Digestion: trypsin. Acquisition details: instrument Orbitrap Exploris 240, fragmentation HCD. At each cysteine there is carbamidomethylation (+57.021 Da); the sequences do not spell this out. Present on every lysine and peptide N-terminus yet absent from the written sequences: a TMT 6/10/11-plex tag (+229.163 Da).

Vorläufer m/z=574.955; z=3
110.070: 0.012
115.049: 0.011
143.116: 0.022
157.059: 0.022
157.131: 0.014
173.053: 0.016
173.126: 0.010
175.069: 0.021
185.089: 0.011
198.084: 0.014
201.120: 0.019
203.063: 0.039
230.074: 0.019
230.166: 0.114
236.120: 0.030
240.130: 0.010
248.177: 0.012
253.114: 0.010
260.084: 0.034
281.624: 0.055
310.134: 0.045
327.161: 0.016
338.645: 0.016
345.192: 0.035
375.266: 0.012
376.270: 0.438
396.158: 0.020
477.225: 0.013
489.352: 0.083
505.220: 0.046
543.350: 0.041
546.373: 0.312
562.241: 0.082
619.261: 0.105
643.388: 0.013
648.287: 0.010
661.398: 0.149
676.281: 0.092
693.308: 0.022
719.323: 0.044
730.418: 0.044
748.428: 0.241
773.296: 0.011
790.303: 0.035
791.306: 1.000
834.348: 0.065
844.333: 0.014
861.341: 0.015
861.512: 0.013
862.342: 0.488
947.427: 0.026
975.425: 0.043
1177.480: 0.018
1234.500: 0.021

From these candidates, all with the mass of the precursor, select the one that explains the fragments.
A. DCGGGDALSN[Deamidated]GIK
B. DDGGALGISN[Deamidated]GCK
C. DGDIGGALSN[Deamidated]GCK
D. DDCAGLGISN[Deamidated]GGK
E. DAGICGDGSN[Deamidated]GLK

Answer: A (DCGGGDALSN[Deamidated]GIK).

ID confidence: confident, 99%
Interpreted peaks: {"115.049": "GG internal", "173.053": "GD internal", "173.126": "LS-CO internal", "175.069": "SN[Deamidated]-CO internal", "201.120": "LS internal", "203.063": "SN[Deamidated] internal", "230.074": "GGD internal", "230.166": "cleaved tag", "260.084": "SN[Deamidated]G internal", "345.192": "b1", "376.270": "y1", "477.225": "a2", "489.352": "y2", "505.220": "b2", "546.373": "y3", "562.241": "b3", "619.261": "b4", "643.388": "y4-H2O", "648.287": "a5", "661.398": "y4", "676.281": "b5", "730.418": "y5-H2O", "748.428": "y5", "773.296": "b6-H2O", "791.306": "b6", "834.348": "a7", "844.333": "b7-H2O", "861.512": "y6", "862.342": "b7", "947.427": "a8", "975.425": "b8", "1177.480": "b10", "1234.500": "b11"}